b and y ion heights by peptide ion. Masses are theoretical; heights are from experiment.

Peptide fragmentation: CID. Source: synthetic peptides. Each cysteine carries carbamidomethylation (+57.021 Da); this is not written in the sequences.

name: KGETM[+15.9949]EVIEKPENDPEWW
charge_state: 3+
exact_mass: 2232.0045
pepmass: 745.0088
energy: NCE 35
ms2:
  282.1283: 1  # b5^2
  315.1663: 1  # b3
  391.1765: 4  # y2
  396.1838: 1  # b7^2
  416.2140: 1  # b4
  452.7259: 1  # b8^2
  517.2471: 1  # b9^2
  520.2191: 1  # y3
  563.2494: 1  # b5
  581.2946: 4  # b10^2
  600.7697: 1  # y9^2
  617.2719: 5  # y4
  629.8210: 2  # b11^2
  665.2910: 2  # y10^2
  692.2920: 2  # b6
  721.8329: 3  # y11^2
  732.2988: 2  # y5
  751.3638: 1  # b13^2
  771.3672: 1  # y12^2
  791.3604: 1  # b7
  808.8773: 6  # b14^2
  846.3417: 1  # y6
  857.4036: 1  # b15^2
  904.4445: 2  # b8
  909.4062: 1  # y14^2
  921.9249: 46  # b16^2
  959.9300: 1  # y15^2
  975.3843: 1  # y7
  1014.9646: 100  # b17^2
  1024.4513: 1  # y16^2
  1033.4871: 4  # b9
  1052.9620: 2  # y17^2
  1072.4370: 3  # y8
  1161.5820: 1  # b10
  1200.5320: 1  # y9
  1329.5746: 1  # y10
  1442.6587: 1  # y11
  1541.7271: 1  # y12
  1616.7472: 1  # b14

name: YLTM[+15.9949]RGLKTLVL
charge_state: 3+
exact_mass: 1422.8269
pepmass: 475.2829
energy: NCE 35
ms2:
  132.1019: 1  # y1
  231.1703: 2  # y2
  277.1547: 12  # b2
  287.2021: 1  # y5^2
  341.1731: 1  # b5^2
  344.2544: 1  # y3
  369.6838: 1  # b6^2
  378.2024: 1  # b3
  426.2258: 10  # b7^2
  445.3021: 1  # y4
  450.3055: 1  # y8^2
  490.2733: 1  # b8^2
  523.8232: 3  # y9^2
  525.2377: 1  # b4
  540.7972: 1  # b9^2
  574.3470: 70  # y10^2
  597.3392: 14  # b10^2
  630.8890: 8  # y11^2
  646.8734: 100  # b11^2
  681.3389: 1  # b5
  686.4811: 1  # y6
  738.3604: 1  # b6
  743.5026: 1  # y7
  851.4444: 13  # b7
  979.5394: 1  # b8
  1080.5870: 1  # b9

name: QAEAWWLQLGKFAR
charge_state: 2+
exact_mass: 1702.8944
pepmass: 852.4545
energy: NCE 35
ms2:
  246.1561: 1  # y2
  329.1456: 6  # b3
  393.2245: 20  # y3
  400.1827: 4  # b4
  466.7874: 2  # y8^2
  521.3195: 14  # y4
  559.8271: 8  # y9^2
  578.3409: 56  # y5
  586.2620: 8  # b5
  652.8668: 16  # y10^2
  656.3458: 1  # b11^2
  688.3853: 32  # y11^2
  691.4250: 47  # y6
  729.8801: 3  # b12^2
  752.9066: 24  # y12^2
  765.3986: 7  # b13^2
  772.3413: 10  # b6
  788.4252: 16  # y13^2
  819.4835: 81  # y7
  885.4254: 8  # b7
  932.5676: 93  # y8
  1013.4839: 5  # b8
  1118.6470: 100  # y9
  1126.5680: 5  # b9
  1183.5895: 3  # b10
  1304.7262: 34  # y10
  1311.6844: 5  # b11
  1375.7633: 14  # y11
  1458.7528: 4  # b12
  1504.8059: 5  # y12
  1529.7899: 3  # b13
  1575.8430: 1  # y13

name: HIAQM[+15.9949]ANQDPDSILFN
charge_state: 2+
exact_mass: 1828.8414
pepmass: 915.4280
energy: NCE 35
ms2:
  280.1292: 4  # y2
  322.1874: 1  # b3
  393.2133: 8  # y3
  450.2459: 1  # b4
  455.7136: 1  # b8^2
  506.2973: 2  # y4
  513.2271: 1  # b9^2
  593.3293: 2  # y5
  597.2814: 2  # b5
  619.2670: 1  # b11^2
  662.7830: 1  # b12^2
  668.3185: 5  # b6
  708.3563: 1  # y6
  719.3250: 15  # b13^2
  775.8670: 54  # b14^2
  782.3614: 5  # b7
  805.4091: 23  # y7
  849.4012: 100  # b15^2
  910.4200: 1  # b8
  920.4360: 1  # y8
  1025.4469: 30  # b9
  1048.4945: 4  # y9
  1122.4996: 2  # b10
  1162.5375: 5  # y10
  1233.5746: 2  # y11
  1237.5266: 6  # b11
  1324.5586: 5  # b12
  1380.6100: 3  # y12
  1437.6427: 38  # b13
  1508.6686: 1  # y13
  1550.7268: 18  # b14
  1579.7057: 1  # y14

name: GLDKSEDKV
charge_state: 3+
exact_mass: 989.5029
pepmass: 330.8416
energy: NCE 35
ms2:
  118.0863: 1  # y1
  171.1128: 9  # b2
  181.1077: 1  # y3^2
  207.6210: 1  # b4^2
  246.1812: 1  # y2
  251.1370: 1  # b5^2
  286.1397: 1  # b3
  289.1450: 1  # y5^2
  315.6583: 1  # b6^2
  353.1925: 1  # y6^2
  361.2082: 1  # y3
  373.1718: 1  # b7^2
  410.7060: 100  # y7^2
  414.2347: 1  # b4
  437.2193: 1  # b8^2
  467.2480: 1  # y8^2
  490.2508: 1  # y4
  501.2667: 1  # b5
  577.2828: 1  # y5
  630.3093: 1  # b6
  705.3777: 1  # y6
  745.3363: 1  # b7

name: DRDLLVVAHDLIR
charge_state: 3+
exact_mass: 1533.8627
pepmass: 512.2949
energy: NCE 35
ms2:
  144.6051: 1  # y2^2
  175.1190: 10  # y1
  194.0848: 1  # b3^2
  201.1472: 2  # y3^2
  272.1353: 2  # b2
  288.2030: 4  # y2
  307.1689: 1  # b5^2
  327.1901: 64  # y5^2
  356.7030: 9  # b6^2
  362.7086: 33  # y6^2
  387.1623: 5  # b3
  401.2871: 37  # y3
  406.2372: 12  # b7^2
  412.2429: 40  # y7^2
  461.7771: 9  # y8^2
  500.2463: 10  # b4
  516.3140: 33  # y4
  518.3191: 4  # y9^2
  567.7988: 18  # b10^2
  574.8611: 7  # y10^2
  613.3304: 46  # b5
  624.3408: 19  # b11^2
  632.3746: 8  # y11^2
  653.3729: 100  # y5
  680.8828: 12  # b12^2
  710.4252: 1  # y12^2
  712.3988: 94  # b6
  724.4100: 67  # y6
  811.4672: 37  # b7
  823.4785: 23  # y7
  882.5043: 42  # b8
  922.5469: 3  # y8
  1019.5632: 1  # b9
  1035.6310: 1  # y9
  1134.5902: 1  # b10
  1148.7150: 1  # y10
  1247.6743: 1  # b11

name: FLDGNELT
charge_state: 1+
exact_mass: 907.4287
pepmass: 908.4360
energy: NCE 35
ms2:
  261.1598: 1  # b2
  362.1922: 1  # y3
  376.1867: 4  # b3
  433.2082: 2  # b4
  476.2351: 2  # y4
  533.2566: 2  # y5
  547.2511: 9  # b5
  648.2835: 22  # y6
  676.2937: 55  # b6
  761.3676: 17  # y7
  789.3777: 100  # b7

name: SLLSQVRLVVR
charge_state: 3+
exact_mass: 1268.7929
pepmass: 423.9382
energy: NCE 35
ms2:
  175.1190: 1  # y1
  187.1315: 1  # y3^2
  201.1234: 9  # b2
  274.1874: 1  # y2
  314.2074: 2  # b3
  321.7241: 1  # y5^2
  371.2583: 1  # y6^2
  373.2558: 1  # y3
  392.7374: 1  # b7^2
  401.2395: 1  # b4
  435.2876: 1  # y7^2
  449.2794: 1  # b8^2
  478.8036: 18  # y8^2
  486.3398: 1  # y4
  529.2980: 1  # b5
  535.3456: 100  # y9^2
  591.8877: 1  # y10^2
  628.3665: 1  # b6
  784.4676: 1  # b7
  897.5516: 1  # b8

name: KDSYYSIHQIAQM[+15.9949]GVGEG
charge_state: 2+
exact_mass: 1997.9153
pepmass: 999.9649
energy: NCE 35
ms2:
  331.1612: 1  # b3
  361.1718: 3  # y4
  418.1932: 3  # y5
  494.2245: 3  # b4
  561.7643: 2  # b9^2
  565.2286: 11  # y6
  618.3064: 2  # b10^2
  628.3086: 4  # y12^2
  657.2878: 13  # b5
  693.2872: 12  # y7
  717.8542: 4  # b12^2
  744.3199: 11  # b6
  753.3563: 2  # y14^2
  764.3243: 19  # y8
  791.3719: 16  # b13^2
  819.8827: 20  # b14^2
  834.8879: 2  # y15^2
  857.4039: 44  # b7
  869.4169: 100  # b15^2
  877.4084: 13  # y9
  878.4040: 6  # y16^2
  897.9276: 23  # b16^2
  935.9174: 13  # y17^2
  962.4489: 80  # b17^2
  994.4629: 1  # b8
  1005.4670: 2  # y10
  1122.5215: 34  # b9
  1142.5259: 57  # y11
  1235.6055: 80  # b10
  1255.6100: 8  # y12
  1306.6426: 44  # b11
  1342.6420: 19  # y13
  1434.7012: 31  # b12
  1505.7053: 6  # y14
  1581.7366: 9  # b13
  1638.7581: 1  # b14
  1668.7687: 2  # y15
  1737.8265: 1  # b15
  1755.8007: 6  # y16
  1870.8276: 2  # y17

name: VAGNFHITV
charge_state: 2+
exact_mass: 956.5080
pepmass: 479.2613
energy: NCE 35
ms2:
  171.1128: 25  # b2
  219.1339: 12  # y2
  228.1343: 3  # b3
  235.1421: 1  # y4^2
  313.6559: 1  # b6^2
  332.2180: 2  # y3
  342.1772: 5  # b4
  365.6978: 1  # y6^2
  370.1979: 3  # b7^2
  394.2085: 10  # y7^2
  420.7218: 34  # b8^2
  429.7271: 12  # y8^2
  469.2769: 8  # y4
  489.2456: 2  # b5
  616.3453: 9  # y5
  626.3045: 7  # b6
  730.3882: 5  # y6
  739.3886: 18  # b7
  787.4097: 100  # y7
  840.4363: 16  # b8
  858.4468: 23  # y8

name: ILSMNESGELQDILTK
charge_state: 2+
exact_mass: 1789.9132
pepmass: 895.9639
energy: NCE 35
ms2:
  314.2074: 6  # b3
  361.2445: 45  # y3
  445.2479: 7  # b4
  474.3286: 20  # y4
  480.2740: 2  # y8^2
  552.3008: 2  # y10^2
  559.2908: 8  # b5
  589.3555: 47  # y5
  673.8436: 12  # y12^2
  688.3334: 17  # b6
  717.4141: 33  # y6
  739.3638: 16  # y13^2
  775.3655: 12  # b7
  782.8798: 77  # y14^2
  830.4982: 60  # y7
  832.3869: 10  # b8
  839.4218: 20  # y15^2
  959.5408: 21  # y8
  961.4295: 14  # b9
  1016.5623: 67  # y9
  1074.5135: 14  # b10
  1103.5942: 100  # y10
  1202.5721: 18  # b11
  1232.6368: 38  # y11
  1317.5991: 26  # b12
  1346.6798: 45  # y12
  1430.6832: 54  # b13
  1477.7203: 8  # y13
  1543.7672: 36  # b14
  1564.7523: 21  # y14
  1644.8149: 10  # b15

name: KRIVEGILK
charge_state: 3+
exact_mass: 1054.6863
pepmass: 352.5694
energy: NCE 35
ms2:
  143.1053: 7  # b2^2
  147.1128: 57  # y1
  187.1441: 3  # y3^2
  199.6473: 1  # b3^2
  215.6548: 6  # y4^2
  249.1815: 12  # b4^2
  260.1969: 31  # y2
  280.1761: 3  # y5^2
  285.2033: 2  # b2
  313.7029: 13  # b5^2
  329.7103: 2  # y6^2
  342.2136: 2  # b6^2
  373.2809: 9  # y3
  386.2524: 6  # y7^2
  398.7556: 30  # b7^2
  430.3024: 93  # y4
  455.2976: 76  # b8^2
  464.3029: 100  # y8^2
  497.3558: 7  # b4
  559.3450: 61  # y5
  626.3984: 4  # b5
  658.4134: 2  # y6
  683.4199: 2  # b6
  771.4974: 1  # y7
  796.5040: 10  # b7